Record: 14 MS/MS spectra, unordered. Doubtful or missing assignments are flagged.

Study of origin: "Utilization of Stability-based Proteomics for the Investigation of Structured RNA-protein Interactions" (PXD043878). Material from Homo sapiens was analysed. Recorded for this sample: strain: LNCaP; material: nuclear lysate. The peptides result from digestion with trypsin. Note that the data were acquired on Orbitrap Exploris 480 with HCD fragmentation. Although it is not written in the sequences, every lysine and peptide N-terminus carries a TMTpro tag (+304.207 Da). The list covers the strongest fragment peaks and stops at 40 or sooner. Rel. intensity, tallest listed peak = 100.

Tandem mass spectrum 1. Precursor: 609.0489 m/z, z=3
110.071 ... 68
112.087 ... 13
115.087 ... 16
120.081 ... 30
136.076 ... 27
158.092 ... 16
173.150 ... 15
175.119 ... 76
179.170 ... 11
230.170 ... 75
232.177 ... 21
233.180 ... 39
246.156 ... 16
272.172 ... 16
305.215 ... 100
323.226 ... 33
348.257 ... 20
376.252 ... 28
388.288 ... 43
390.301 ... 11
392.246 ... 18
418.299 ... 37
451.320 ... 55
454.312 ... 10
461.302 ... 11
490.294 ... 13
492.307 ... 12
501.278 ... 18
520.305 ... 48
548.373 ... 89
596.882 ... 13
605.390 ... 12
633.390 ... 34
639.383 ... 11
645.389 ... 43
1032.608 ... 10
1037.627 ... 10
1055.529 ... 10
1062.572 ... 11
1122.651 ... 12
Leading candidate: SGAIPKDPK (confidence 0.99)
Calculated mass: 1824.1291 Da; Precursor error: -2.3 ppm; Share of listed intensity explained: 38%
Ion assignments:
110.071 ... 68 (none)
112.087 ... 13 (none)
115.087 ... 16 (none)
120.081 ... 30 (none)
136.076 ... 27 (none)
158.092 ... 16 (none)
173.150 ... 15 (none)
175.119 ... 76 (none)
179.170 ... 11 (none)
230.170 ... 75 (none)
232.177 ... 21 (none)
233.180 ... 39 (none)
246.156 ... 16 (none)
272.172 ... 16 (none)
305.215 ... 100 (tag ion)
323.226 ... 33 (none)
348.257 ... 20 (none)
376.252 ... 28 (none)
388.288 ... 43 (none)
390.301 ... 11 (none)
392.246 ... 18 (b1)
418.299 ... 37 (none)
451.320 ... 55 (y1)
454.312 ... 10 (none)
461.302 ... 11 (none)
490.294 ... 13 (none)
492.307 ... 12 (a3)
501.278 ... 18 (none)
520.305 ... 48 (b3)
548.373 ... 89 (y2)
596.882 ... 13 (y5 2+)
605.390 ... 12 (a4)
633.390 ... 34 (b4)
639.383 ... 11 (b7 2+)
645.389 ... 43 (y3-H2O)
1032.608 ... 10 (none)
1037.627 ... 10 (none)
1055.529 ... 10 (none)
1062.572 ... 11 (none)
1122.651 ... 12 (none)

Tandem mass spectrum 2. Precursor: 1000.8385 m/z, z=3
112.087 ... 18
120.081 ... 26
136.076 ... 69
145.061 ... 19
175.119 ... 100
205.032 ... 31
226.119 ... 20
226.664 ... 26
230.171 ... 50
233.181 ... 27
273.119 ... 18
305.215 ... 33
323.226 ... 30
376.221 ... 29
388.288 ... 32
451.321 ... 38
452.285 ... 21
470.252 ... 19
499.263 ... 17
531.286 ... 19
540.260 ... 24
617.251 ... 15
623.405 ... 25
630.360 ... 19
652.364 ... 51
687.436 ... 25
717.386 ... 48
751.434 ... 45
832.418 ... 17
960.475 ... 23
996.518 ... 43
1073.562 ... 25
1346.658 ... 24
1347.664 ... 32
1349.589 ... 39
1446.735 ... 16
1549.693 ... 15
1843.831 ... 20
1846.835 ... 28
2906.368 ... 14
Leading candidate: TM(ox)VVMGGVSGQSTVSGELQDSVLQDR (confidence 0.90)
Calculated mass: 2999.4864 Da; Precursor error: +2.4 ppm; Share of listed intensity explained: 46%
Ion assignments:
112.087 ... 18 (imm. R-NH3)
120.081 ... 26 (none)
136.076 ... 69 (none)
145.061 ... 19 (none)
175.119 ... 100 (y1)
205.032 ... 31 (none)
226.119 ... 20 (none)
226.664 ... 26 (none)
230.171 ... 50 (none)
233.181 ... 27 (none)
273.119 ... 18 (y2-NH3)
305.215 ... 33 (tag ion)
323.226 ... 30 (none)
376.221 ... 29 (none)
388.288 ... 32 (none)
451.321 ... 38 (none)
452.285 ... 21 (none)
470.252 ... 19 (none)
499.263 ... 17 (none)
531.286 ... 19 (y4)
540.260 ... 24 (none)
617.251 ... 15 (none)
623.405 ... 25 (none)
630.360 ... 19 (y5)
652.364 ... 51 (b3)
687.436 ... 25 (b4-CH4SO)
717.386 ... 48 (y6)
751.434 ... 45 (b4)
832.418 ... 17 (y7)
960.475 ... 23 (y8)
996.518 ... 43 (b7)
1073.562 ... 25 (y9)
1346.658 ... 24 (y12)
1347.664 ... 32 (y12 iso1)
1349.589 ... 39 (none)
1446.735 ... 16 (none)
1549.693 ... 15 (none)
1843.831 ... 20 (none)
1846.835 ... 28 (none)
2906.368 ... 14 (none)

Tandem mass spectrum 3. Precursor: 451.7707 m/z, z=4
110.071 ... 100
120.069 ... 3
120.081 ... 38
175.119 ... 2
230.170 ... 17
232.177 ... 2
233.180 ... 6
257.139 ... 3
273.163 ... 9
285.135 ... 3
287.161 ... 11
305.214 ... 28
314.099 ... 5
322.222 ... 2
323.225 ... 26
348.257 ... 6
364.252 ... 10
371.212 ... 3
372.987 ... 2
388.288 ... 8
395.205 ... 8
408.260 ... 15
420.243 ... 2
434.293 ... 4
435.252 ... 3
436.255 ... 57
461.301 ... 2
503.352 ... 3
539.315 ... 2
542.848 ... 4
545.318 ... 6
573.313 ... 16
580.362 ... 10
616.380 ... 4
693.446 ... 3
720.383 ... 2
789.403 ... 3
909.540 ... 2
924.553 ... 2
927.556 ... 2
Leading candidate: MHFNHRLLK (confidence 0.90)
Calculated mass: 1803.0587 Da; Precursor error: -2.8 ppm; Share of listed intensity explained: 67%
Ion assignments:
110.071 ... 100 (imm. H)
120.069 ... 3 (none)
120.081 ... 38 (imm. F)
175.119 ... 2 (none)
230.170 ... 17 (none)
232.177 ... 2 (none)
233.180 ... 6 (none)
257.139 ... 3 (internal HF-CO)
273.163 ... 9 (none)
285.135 ... 3 (internal HF)
287.161 ... 11 (b2 2+)
305.214 ... 28 (tag ion)
314.099 ... 5 (none)
322.222 ... 2 (none)
323.225 ... 26 (none)
348.257 ... 6 (none)
364.252 ... 10 (none)
371.212 ... 3 (none)
372.987 ... 2 (none)
388.288 ... 8 (none)
395.205 ... 8 (none)
408.260 ... 15 (a1)
420.243 ... 2 (none)
434.293 ... 4 (y1-NH3)
435.252 ... 3 (none)
436.255 ... 57 (b1)
461.301 ... 2 (none)
503.352 ... 3 (none)
539.315 ... 2 (none)
542.848 ... 4 (y6 2+)
545.318 ... 6 (a2)
573.313 ... 16 (b2)
580.362 ... 10 (none)
616.380 ... 4 (y7 2+)
693.446 ... 3 (none)
720.383 ... 2 (b3)
789.403 ... 3 (none)
909.540 ... 2 (none)
924.553 ... 2 (none)
927.556 ... 2 (none)

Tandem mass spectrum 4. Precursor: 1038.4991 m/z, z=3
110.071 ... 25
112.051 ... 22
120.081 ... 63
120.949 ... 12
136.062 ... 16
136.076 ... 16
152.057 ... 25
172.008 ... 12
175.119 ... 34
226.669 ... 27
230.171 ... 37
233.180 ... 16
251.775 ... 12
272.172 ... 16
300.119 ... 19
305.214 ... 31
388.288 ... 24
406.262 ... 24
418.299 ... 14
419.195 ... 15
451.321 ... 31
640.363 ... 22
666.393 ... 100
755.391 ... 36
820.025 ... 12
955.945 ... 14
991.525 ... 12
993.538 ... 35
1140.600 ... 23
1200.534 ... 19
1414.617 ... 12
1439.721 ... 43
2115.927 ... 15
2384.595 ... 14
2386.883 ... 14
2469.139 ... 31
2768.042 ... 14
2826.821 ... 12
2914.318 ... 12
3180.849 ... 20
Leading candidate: TSFDQDSDVDIFPSDFPTEPPSLPR (confidence 0.90)
Calculated mass: 3112.4838 Da; Precursor error: -2.7 ppm; Share of listed intensity explained: 49%
Ion assignments:
110.071 ... 25 (none)
112.051 ... 22 (none)
120.081 ... 63 (imm. F)
120.949 ... 12 (none)
136.062 ... 16 (none)
136.076 ... 16 (none)
152.057 ... 25 (none)
172.008 ... 12 (none)
175.119 ... 34 (y1)
226.669 ... 27 (none)
230.171 ... 37 (none)
233.180 ... 16 (none)
251.775 ... 12 (none)
272.172 ... 16 (y2)
300.119 ... 19 (internal PSD)
305.214 ... 31 (tag ion)
388.288 ... 24 (none)
406.262 ... 24 (b1)
418.299 ... 14 (none)
419.195 ... 15 (none)
451.321 ... 31 (none)
640.363 ... 22 (b3)
666.393 ... 100 (y6)
755.391 ... 36 (b4)
820.025 ... 12 (none)
955.945 ... 14 (none)
991.525 ... 12 (none)
993.538 ... 35 (y9)
1140.600 ... 23 (y10)
1200.534 ... 19 (b8)
1414.617 ... 12 (none)
1439.721 ... 43 (y13)
2115.927 ... 15 (none)
2384.595 ... 14 (none)
2386.883 ... 14 (none)
2469.139 ... 31 (none)
2768.042 ... 14 (none)
2826.821 ... 12 (none)
2914.318 ... 12 (none)
3180.849 ... 20 (none)

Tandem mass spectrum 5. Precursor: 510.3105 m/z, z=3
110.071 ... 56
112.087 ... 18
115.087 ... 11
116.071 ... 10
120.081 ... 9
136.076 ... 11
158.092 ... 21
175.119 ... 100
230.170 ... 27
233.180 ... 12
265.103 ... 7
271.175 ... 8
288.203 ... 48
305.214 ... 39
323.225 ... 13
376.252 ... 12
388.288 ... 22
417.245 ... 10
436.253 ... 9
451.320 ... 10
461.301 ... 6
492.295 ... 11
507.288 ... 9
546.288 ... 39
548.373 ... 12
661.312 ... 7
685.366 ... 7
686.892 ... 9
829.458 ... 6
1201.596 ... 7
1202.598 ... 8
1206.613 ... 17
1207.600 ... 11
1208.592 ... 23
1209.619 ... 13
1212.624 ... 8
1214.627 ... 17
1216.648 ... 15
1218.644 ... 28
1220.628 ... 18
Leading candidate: AMQSLKSR (confidence 0.60) or AMTKEAIR via the M+1 peak (confidence 0.15)
Ion assignments (top candidate):
110.071 ... 56 (none)
112.087 ... 18 (imm. R-NH3)
115.087 ... 11 (none)
116.071 ... 10 (none)
120.081 ... 9 (none)
136.076 ... 11 (none)
158.092 ... 21 (y1-NH3)
175.119 ... 100 (y1)
230.170 ... 27 (none)
233.180 ... 12 (none)
265.103 ... 7 (none)
271.175 ... 8 (none)
288.203 ... 48 (none)
305.214 ... 39 (tag ion)
323.225 ... 13 (none)
376.252 ... 12 (b1)
388.288 ... 22 (none)
417.245 ... 10 (none)
436.253 ... 9 (none)
451.320 ... 10 (none)
461.301 ... 6 (none)
492.295 ... 11 (none)
507.288 ... 9 (b2)
546.288 ... 39 (none)
548.373 ... 12 (none)
661.312 ... 7 (none)
685.366 ... 7 (none)
686.892 ... 9 (none)
829.458 ... 6 (none)
1201.596 ... 7 (none)
1202.598 ... 8 (none)
1206.613 ... 17 (none)
1207.600 ... 11 (none)
1208.592 ... 23 (none)
1209.619 ... 13 (none)
1212.624 ... 8 (none)
1214.627 ... 17 (none)
1216.648 ... 15 (none)
1218.644 ... 28 (none)
1220.628 ... 18 (none)

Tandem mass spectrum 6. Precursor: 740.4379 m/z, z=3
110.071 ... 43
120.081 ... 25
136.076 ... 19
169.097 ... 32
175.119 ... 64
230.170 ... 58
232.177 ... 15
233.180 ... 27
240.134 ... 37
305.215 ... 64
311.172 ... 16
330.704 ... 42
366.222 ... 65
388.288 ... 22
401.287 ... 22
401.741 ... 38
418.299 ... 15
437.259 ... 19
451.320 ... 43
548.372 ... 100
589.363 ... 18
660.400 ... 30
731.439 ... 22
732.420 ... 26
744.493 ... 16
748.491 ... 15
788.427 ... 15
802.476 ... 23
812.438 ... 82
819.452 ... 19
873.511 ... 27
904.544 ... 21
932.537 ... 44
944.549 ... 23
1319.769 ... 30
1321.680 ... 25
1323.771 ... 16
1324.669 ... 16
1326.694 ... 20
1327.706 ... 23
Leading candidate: TVKELLDGGANPLQR (confidence 0.60)
Ion assignments:
110.071 ... 43 (none)
120.081 ... 25 (none)
136.076 ... 19 (none)
169.097 ... 32 (none)
175.119 ... 64 (y1)
230.170 ... 58 (none)
232.177 ... 15 (none)
233.180 ... 27 (none)
240.134 ... 37 (none)
305.215 ... 64 (tag ion)
311.172 ... 16 (none)
330.704 ... 42 (none)
366.222 ... 65 (none)
388.288 ... 22 (none)
401.287 ... 22 (none)
401.741 ... 38 (none)
418.299 ... 15 (none)
437.259 ... 19 (none)
451.320 ... 43 (none)
548.372 ... 100 (none)
589.363 ... 18 (none)
660.400 ... 30 (none)
731.439 ... 22 (none)
732.420 ... 26 (none)
744.493 ... 16 (none)
748.491 ... 15 (none)
788.427 ... 15 (none)
802.476 ... 23 (none)
812.438 ... 82 (y8)
819.452 ... 19 (none)
873.511 ... 27 (none)
904.544 ... 21 (none)
932.537 ... 44 (none)
944.549 ... 23 (none)
1319.769 ... 30 (none)
1321.680 ... 25 (none)
1323.771 ... 16 (none)
1324.669 ... 16 (none)
1326.694 ... 20 (none)
1327.706 ... 23 (none)

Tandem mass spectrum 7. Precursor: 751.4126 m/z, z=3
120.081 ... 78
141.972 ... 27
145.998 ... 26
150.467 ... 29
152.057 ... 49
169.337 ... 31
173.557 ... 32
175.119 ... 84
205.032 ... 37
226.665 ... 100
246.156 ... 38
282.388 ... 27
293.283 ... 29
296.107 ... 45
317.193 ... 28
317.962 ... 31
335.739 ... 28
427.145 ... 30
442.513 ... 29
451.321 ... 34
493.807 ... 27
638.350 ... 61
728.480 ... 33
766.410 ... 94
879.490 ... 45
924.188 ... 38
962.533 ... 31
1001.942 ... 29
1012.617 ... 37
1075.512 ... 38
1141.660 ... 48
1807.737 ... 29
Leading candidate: TTMAGLTMEELIQLVAAR (confidence 0.90)
Calculated mass: 2251.2241 Da; Precursor error: -3.6 ppm; Share of listed intensity explained: 35%
Ion assignments:
120.081 ... 78 (none)
141.972 ... 27 (none)
145.998 ... 26 (none)
150.467 ... 29 (none)
152.057 ... 49 (none)
169.337 ... 31 (none)
173.557 ... 32 (none)
175.119 ... 84 (y1)
205.032 ... 37 (none)
226.665 ... 100 (none)
246.156 ... 38 (y2)
282.388 ... 27 (none)
293.283 ... 29 (none)
296.107 ... 45 (none)
317.193 ... 28 (y3)
317.962 ... 31 (none)
335.739 ... 28 (none)
427.145 ... 30 (none)
442.513 ... 29 (none)
451.321 ... 34 (none)
493.807 ... 27 (none)
638.350 ... 61 (b3)
728.480 ... 33 (none)
766.410 ... 94 (b5)
879.490 ... 45 (b6)
924.188 ... 38 (none)
962.533 ... 31 (b7-H2O)
1001.942 ... 29 (none)
1012.617 ... 37 (y9)
1075.512 ... 38 (none)
1141.660 ... 48 (y10)
1807.737 ... 29 (none)

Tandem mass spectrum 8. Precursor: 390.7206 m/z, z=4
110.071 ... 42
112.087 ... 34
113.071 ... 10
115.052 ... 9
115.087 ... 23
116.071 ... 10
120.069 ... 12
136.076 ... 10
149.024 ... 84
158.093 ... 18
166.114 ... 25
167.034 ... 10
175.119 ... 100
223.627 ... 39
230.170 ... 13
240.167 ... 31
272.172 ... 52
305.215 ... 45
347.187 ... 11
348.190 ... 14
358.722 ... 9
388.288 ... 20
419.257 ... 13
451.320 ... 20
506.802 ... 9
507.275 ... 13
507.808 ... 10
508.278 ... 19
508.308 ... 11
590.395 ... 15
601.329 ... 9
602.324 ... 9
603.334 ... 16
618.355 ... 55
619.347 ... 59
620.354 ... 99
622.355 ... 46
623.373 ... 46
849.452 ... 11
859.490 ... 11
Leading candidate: MEQRRPWPR (confidence 0.90)
Calculated mass: 1558.8475 Da; Precursor error: +3.7 ppm; Share of listed intensity explained: 24%
Ion assignments:
110.071 ... 42 (none)
112.087 ... 34 (imm. R-NH3)
113.071 ... 10 (none)
115.052 ... 9 (none)
115.087 ... 23 (none)
116.071 ... 10 (none)
120.069 ... 12 (none)
136.076 ... 10 (none)
149.024 ... 84 (none)
158.093 ... 18 (y1-NH3)
166.114 ... 25 (none)
167.034 ... 10 (none)
175.119 ... 100 (y1)
223.627 ... 39 (none)
230.170 ... 13 (none)
240.167 ... 31 (none)
272.172 ... 52 (y2)
305.215 ... 45 (tag ion)
347.187 ... 11 (none)
348.190 ... 14 (none)
358.722 ... 9 (none)
388.288 ... 20 (none)
419.257 ... 13 (none)
451.320 ... 20 (none)
506.802 ... 9 (none)
507.275 ... 13 (none)
507.808 ... 10 (none)
508.278 ... 19 (none)
508.308 ... 11 (none)
590.395 ... 15 (none)
601.329 ... 9 (none)
602.324 ... 9 (none)
603.334 ... 16 (none)
618.355 ... 55 (none)
619.347 ... 59 (none)
620.354 ... 99 (none)
622.355 ... 46 (none)
623.373 ... 46 (none)
849.452 ... 11 (b4)
859.490 ... 11 (none)

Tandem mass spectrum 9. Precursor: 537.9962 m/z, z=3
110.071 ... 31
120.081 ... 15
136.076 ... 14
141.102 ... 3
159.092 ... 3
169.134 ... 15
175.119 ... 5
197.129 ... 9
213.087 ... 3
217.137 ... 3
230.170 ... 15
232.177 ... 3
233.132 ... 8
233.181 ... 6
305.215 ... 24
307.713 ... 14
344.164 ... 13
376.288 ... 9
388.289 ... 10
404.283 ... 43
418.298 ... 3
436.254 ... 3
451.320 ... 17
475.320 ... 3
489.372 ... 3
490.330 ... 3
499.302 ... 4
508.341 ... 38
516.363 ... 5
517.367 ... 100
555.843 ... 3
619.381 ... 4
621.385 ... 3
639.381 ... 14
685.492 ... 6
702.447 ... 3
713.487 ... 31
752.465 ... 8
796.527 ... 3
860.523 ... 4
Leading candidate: VIPVM(ox)LMGK (confidence 0.99)
Calculated mass: 1610.9749 Da; Precursor error: -5.0 ppm; Share of listed intensity explained: 67%
Ion assignments:
110.071 ... 31 (none)
120.081 ... 15 (none)
136.076 ... 14 (none)
141.102 ... 3 (none)
159.092 ... 3 (none)
169.134 ... 15 (internal PV-CO)
175.119 ... 5 (none)
197.129 ... 9 (internal PV)
213.087 ... 3 (none)
217.137 ... 3 (none)
230.170 ... 15 (none)
232.177 ... 3 (none)
233.132 ... 8 (none)
233.181 ... 6 (none)
305.215 ... 24 (tag ion)
307.713 ... 14 (none)
344.164 ... 13 (internal PVM(ox))
376.288 ... 9 (a1)
388.289 ... 10 (none)
404.283 ... 43 (b1)
418.298 ... 3 (none)
436.254 ... 3 (none)
451.320 ... 17 (y1)
475.320 ... 3 (none)
489.372 ... 3 (a2)
490.330 ... 3 (y2-H2O)
499.302 ... 4 (none)
508.341 ... 38 (y2)
516.363 ... 5 (none)
517.367 ... 100 (b2)
555.843 ... 3 (none)
619.381 ... 4 (none)
621.385 ... 3 (none)
639.381 ... 14 (y3)
685.492 ... 6 (a4)
702.447 ... 3 (none)
713.487 ... 31 (b4)
752.465 ... 8 (y4)
796.527 ... 3 (b5-CH4SO)
860.523 ... 4 (b5)

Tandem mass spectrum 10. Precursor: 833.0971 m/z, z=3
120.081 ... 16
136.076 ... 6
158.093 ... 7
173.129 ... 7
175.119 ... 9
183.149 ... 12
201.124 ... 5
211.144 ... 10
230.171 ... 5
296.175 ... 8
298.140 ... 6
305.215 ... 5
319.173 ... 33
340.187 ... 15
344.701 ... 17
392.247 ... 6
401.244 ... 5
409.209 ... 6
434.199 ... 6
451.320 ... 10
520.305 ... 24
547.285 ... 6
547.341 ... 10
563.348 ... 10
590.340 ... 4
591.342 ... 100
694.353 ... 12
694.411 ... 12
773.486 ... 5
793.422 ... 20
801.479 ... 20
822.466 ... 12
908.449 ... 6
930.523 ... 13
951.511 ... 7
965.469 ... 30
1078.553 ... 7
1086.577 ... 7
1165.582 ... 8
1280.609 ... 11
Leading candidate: SQAPLESSLDSLGDVFLDSGR (confidence 0.99)
Calculated mass: 2496.2669 Da; Precursor error: +1.0 ppm; Share of listed intensity explained: 79%
Ion assignments:
120.081 ... 16 (imm. F)
136.076 ... 6 (none)
158.093 ... 7 (y1-NH3)
173.129 ... 7 (internal SL-CO)
175.119 ... 9 (y1)
183.149 ... 12 (internal PL-CO)
201.124 ... 5 (internal SL)
211.144 ... 10 (internal PL)
230.171 ... 5 (none)
296.175 ... 8 (none)
298.140 ... 6 (none)
305.215 ... 5 (tag ion)
319.173 ... 33 (y3)
340.187 ... 15 (internal PLE)
344.701 ... 17 (none)
392.247 ... 6 (b1)
401.244 ... 5 (none)
409.209 ... 6 (none)
434.199 ... 6 (y4)
451.320 ... 10 (none)
520.305 ... 24 (b2)
547.285 ... 6 (y5)
547.341 ... 10 (none)
563.348 ... 10 (a3)
590.340 ... 4 (none)
591.342 ... 100 (b3)
694.353 ... 12 (y6)
694.411 ... 12 (none)
773.486 ... 5 (a5)
793.422 ... 20 (y7)
801.479 ... 20 (b5)
822.466 ... 12 (none)
908.449 ... 6 (y8)
930.523 ... 13 (b6)
951.511 ... 7 (none)
965.469 ... 30 (y9)
1078.553 ... 7 (y10)
1086.577 ... 7 (b8-H2O)
1165.582 ... 8 (y11)
1280.609 ... 11 (y12)

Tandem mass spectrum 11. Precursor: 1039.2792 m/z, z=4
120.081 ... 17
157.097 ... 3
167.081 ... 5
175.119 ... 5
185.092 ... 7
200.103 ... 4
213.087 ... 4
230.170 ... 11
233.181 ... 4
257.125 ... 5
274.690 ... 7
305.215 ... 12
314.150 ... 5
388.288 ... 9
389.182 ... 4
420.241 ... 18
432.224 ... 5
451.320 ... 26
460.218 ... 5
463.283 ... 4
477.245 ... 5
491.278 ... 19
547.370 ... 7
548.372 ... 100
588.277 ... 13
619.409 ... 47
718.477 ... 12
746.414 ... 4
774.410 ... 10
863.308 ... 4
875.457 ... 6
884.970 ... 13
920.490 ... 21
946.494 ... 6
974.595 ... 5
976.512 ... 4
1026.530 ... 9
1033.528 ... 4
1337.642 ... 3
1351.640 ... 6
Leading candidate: DAPWTASSSEKAPDMSSSEEFPSFGAQVAPK (confidence 0.99)
Calculated mass: 4153.0772 Da; Precursor error: +2.5 ppm; Share of listed intensity explained: 86%
Ion assignments:
120.081 ... 17 (imm. F)
157.097 ... 3 (internal PS-CO)
167.081 ... 5 (internal PS-H2O)
175.119 ... 5 (none)
185.092 ... 7 (internal PS)
200.103 ... 4 (internal AQ)
213.087 ... 4 (internal PD)
230.170 ... 11 (none)
233.181 ... 4 (none)
257.125 ... 5 (internal GAQ)
274.690 ... 7 (y2 2+)
305.215 ... 12 (tag ion)
314.150 ... 5 (none)
388.288 ... 9 (none)
389.182 ... 4 (internal PSFG)
420.241 ... 18 (b1)
432.224 ... 5 (none)
451.320 ... 26 (y1)
460.218 ... 5 (internal PSFGA)
463.283 ... 4 (a2)
477.245 ... 5 (none)
491.278 ... 19 (b2)
547.370 ... 7 (none)
548.372 ... 100 (y2)
588.277 ... 13 (internal PSFGAQ)
619.409 ... 47 (y3)
718.477 ... 12 (y4)
746.414 ... 4 (a4)
774.410 ... 10 (b4)
863.308 ... 4 (none)
875.457 ... 6 (b5)
884.970 ... 13 (b11 2+)
920.490 ... 21 (b12 2+)
946.494 ... 6 (b6)
974.595 ... 5 (y7)
976.512 ... 4 (none)
1026.530 ... 9 (b14 2+)
1033.528 ... 4 (b7)
1337.642 ... 3 (none)
1351.640 ... 6 (b20 2+)

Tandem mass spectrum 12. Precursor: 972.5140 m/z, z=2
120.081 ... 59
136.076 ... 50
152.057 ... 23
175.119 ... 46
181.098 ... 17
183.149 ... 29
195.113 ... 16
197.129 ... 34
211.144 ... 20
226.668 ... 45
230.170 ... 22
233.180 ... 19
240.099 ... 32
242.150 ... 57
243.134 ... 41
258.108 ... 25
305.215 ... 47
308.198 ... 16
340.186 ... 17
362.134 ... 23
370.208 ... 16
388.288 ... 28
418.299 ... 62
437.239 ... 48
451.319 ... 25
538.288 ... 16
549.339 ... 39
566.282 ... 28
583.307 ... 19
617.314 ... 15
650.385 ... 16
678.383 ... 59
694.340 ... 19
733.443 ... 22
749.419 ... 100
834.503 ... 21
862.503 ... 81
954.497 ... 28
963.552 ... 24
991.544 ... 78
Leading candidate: LMEALEPPLEEQQI (confidence 0.90)
Calculated mass: 1943.0246 Da; Precursor error: -5.7 ppm; Share of listed intensity explained: 56%
Ion assignments:
120.081 ... 59 (none)
136.076 ... 50 (none)
152.057 ... 23 (none)
175.119 ... 46 (none)
181.098 ... 17 (none)
183.149 ... 29 (none)
195.113 ... 16 (none)
197.129 ... 34 (none)
211.144 ... 20 (none)
226.668 ... 45 (none)
230.170 ... 22 (none)
233.180 ... 19 (none)
240.099 ... 32 (none)
242.150 ... 57 (y2-H2O)
243.134 ... 41 (y2-NH3)
258.108 ... 25 (none)
305.215 ... 47 (tag ion)
308.198 ... 16 (internal PPL)
340.186 ... 17 (internal LEP)
362.134 ... 23 (none)
370.208 ... 16 (y3-H2O)
388.288 ... 28 (none)
418.299 ... 62 (b1)
437.239 ... 48 (internal LEPP)
451.319 ... 25 (none)
538.288 ... 16 (none)
549.339 ... 39 (b2)
566.282 ... 28 (internal PPLEE)
583.307 ... 19 (none)
617.314 ... 15 (none)
650.385 ... 16 (a3)
678.383 ... 59 (b3)
694.340 ... 19 (internal PPLEEQ)
733.443 ... 22 (none)
749.419 ... 100 (b4)
834.503 ... 21 (a5)
862.503 ... 81 (b5)
954.497 ... 28 (none)
963.552 ... 24 (a6)
991.544 ... 78 (b6)

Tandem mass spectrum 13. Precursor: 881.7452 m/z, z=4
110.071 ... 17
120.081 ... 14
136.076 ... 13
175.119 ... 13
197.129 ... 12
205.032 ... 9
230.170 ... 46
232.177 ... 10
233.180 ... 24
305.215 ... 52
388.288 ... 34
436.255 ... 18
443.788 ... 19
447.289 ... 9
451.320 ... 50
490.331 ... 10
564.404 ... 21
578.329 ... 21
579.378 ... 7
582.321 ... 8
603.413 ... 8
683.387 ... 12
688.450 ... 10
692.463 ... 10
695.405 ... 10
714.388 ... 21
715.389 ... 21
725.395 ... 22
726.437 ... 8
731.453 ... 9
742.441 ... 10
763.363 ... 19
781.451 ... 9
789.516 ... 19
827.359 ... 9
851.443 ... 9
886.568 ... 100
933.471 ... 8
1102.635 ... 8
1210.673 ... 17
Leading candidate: MM(ox)ENGIKPVYVFDGKPPQLK (confidence 0.85)
Calculated mass: 3523.0089 Da; Precursor error: -16.2 ppm; Share of listed intensity explained: 45%
Ion assignments:
110.071 ... 17 (none)
120.081 ... 14 (imm. F)
136.076 ... 13 (imm. Y)
175.119 ... 13 (none)
197.129 ... 12 (none)
205.032 ... 9 (none)
230.170 ... 46 (none)
232.177 ... 10 (none)
233.180 ... 24 (none)
305.215 ... 52 (tag ion)
388.288 ... 34 (none)
436.255 ... 18 (b1)
443.788 ... 19 (y5 2+)
447.289 ... 9 (none)
451.320 ... 50 (y1)
490.331 ... 10 (none)
564.404 ... 21 (y2)
578.329 ... 21 (none)
579.378 ... 7 (none)
582.321 ... 8 (none)
603.413 ... 8 (internal GIK)
683.387 ... 12 (none)
688.450 ... 10 (y7 2+)
692.463 ... 10 (y3)
695.405 ... 10 (none)
714.388 ... 21 (none)
715.389 ... 21 (none)
725.395 ... 22 (none)
726.437 ... 8 (none)
731.453 ... 9 (none)
742.441 ... 10 (none)
763.363 ... 19 (none)
781.451 ... 9 (none)
789.516 ... 19 (y4)
827.359 ... 9 (none)
851.443 ... 9 (none)
886.568 ... 100 (y5)
933.471 ... 8 (none)
1102.635 ... 8 (none)
1210.673 ... 17 (none)

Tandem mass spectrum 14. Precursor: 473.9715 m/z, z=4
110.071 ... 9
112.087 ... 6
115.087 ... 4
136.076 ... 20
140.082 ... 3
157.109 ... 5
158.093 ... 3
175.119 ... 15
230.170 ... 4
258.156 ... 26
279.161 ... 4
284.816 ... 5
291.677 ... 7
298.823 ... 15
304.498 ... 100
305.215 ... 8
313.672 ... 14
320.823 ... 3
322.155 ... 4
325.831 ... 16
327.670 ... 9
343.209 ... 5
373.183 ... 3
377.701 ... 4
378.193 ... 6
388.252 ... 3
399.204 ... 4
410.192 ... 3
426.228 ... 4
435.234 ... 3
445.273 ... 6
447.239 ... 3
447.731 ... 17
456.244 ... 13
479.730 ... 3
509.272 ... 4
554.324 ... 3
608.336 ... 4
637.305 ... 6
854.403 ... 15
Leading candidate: M(ox)GYMDPRERDM(ox)R (confidence 0.60) or M(ox)GYM(ox)DPRERDMR (confidence 0.25)
Ion assignments (top candidate):
110.071 ... 9 (none)
112.087 ... 6 (imm. R-NH3)
115.087 ... 4 (none)
136.076 ... 20 (imm. Y)
140.082 ... 3 (none)
157.109 ... 5 (y1-H2O)
158.093 ... 3 (y1-NH3)
175.119 ... 15 (y1)
230.170 ... 4 (none)
258.156 ... 26 (y2-CH4SO)
279.161 ... 4 (none)
284.816 ... 5 (none)
291.677 ... 7 (none)
298.823 ... 15 (none)
304.498 ... 100 (none)
305.215 ... 8 (tag ion)
313.672 ... 14 (none)
320.823 ... 3 (none)
322.155 ... 4 (y2)
325.831 ... 16 (y7 3+)
327.670 ... 9 (none)
343.209 ... 5 (none)
373.183 ... 3 (y3-CH4SO)
377.701 ... 4 (none)
378.193 ... 6 (none)
388.252 ... 3 (none)
399.204 ... 4 (none)
410.192 ... 3 (none)
426.228 ... 4 (none)
435.234 ... 3 (none)
445.273 ... 6 (b2-CH4SO)
447.239 ... 3 (none)
447.731 ... 17 (none)
456.244 ... 13 (none)
479.730 ... 3 (y7-NH3 2+)
509.272 ... 4 (b2)
554.324 ... 3 (none)
608.336 ... 4 (b3-CH4SO)
637.305 ... 6 (none)
854.403 ... 15 (b5-CH4SO)